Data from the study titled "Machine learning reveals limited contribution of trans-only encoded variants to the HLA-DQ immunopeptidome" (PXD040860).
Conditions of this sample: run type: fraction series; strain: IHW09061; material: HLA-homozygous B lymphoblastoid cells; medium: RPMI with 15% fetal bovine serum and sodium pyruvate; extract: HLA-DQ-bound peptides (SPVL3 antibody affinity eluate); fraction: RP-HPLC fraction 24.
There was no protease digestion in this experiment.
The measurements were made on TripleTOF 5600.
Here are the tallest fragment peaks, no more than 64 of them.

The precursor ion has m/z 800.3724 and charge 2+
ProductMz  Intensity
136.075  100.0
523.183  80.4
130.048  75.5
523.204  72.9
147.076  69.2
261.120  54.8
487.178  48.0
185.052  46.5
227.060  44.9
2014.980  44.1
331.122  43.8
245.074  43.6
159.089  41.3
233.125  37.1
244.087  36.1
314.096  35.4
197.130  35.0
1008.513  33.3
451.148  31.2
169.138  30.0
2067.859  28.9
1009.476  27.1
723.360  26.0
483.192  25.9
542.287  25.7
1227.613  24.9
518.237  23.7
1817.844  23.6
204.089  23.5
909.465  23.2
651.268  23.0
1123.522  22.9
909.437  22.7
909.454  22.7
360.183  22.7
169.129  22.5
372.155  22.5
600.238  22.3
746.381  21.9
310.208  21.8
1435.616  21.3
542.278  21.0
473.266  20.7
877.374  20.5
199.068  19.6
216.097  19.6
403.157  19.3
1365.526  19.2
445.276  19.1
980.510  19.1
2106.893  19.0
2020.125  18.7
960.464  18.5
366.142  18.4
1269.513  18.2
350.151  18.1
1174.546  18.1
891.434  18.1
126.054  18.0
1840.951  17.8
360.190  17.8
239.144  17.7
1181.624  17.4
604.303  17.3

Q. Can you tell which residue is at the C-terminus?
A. Q (glutamine).

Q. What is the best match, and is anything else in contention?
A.
* YPVISYWVDSQDQ	0.99

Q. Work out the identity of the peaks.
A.
m/z 136.075: imm(Y)
m/z 130.048: y1-NH3
m/z 147.076: y1
m/z 261.120: b2
m/z 331.122: internal DSQ
m/z 245.074: y2-NH3
m/z 159.089: imm(W)
m/z 233.125: a2
m/z 1008.513: b8
m/z 723.360: b6
m/z 542.287: b5-H2O
m/z 909.454: b7
m/z 372.155: y3-H2O
m/z 746.381: internal PVISYW
m/z 877.374: y7
m/z 891.434: b7-H2O
m/z 360.190: b3

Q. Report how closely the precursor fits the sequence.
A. +3.1 ppm, based on a calculated m/z of 800.3699.

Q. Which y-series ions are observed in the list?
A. y1 and y7.